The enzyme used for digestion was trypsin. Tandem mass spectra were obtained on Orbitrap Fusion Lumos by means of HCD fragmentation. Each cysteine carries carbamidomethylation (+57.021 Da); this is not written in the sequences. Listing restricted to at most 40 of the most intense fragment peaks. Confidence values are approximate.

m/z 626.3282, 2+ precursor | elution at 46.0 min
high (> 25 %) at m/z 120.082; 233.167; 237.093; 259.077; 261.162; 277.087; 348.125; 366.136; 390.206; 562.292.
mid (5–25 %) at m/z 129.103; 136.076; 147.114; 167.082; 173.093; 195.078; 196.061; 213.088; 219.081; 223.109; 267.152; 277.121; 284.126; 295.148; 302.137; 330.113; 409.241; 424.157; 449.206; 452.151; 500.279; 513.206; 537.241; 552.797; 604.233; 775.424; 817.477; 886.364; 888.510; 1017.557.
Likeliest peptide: FSELEKQ[Deamidated]LEK - 65%
Assignments: imm F = 120.082, y1-H2O = 129.103, y1 = 147.114, y4-H2O = 500.279, y9²⁺ = 552.797, y6 = 775.424, y7 = 888.510, y8 = 1017.557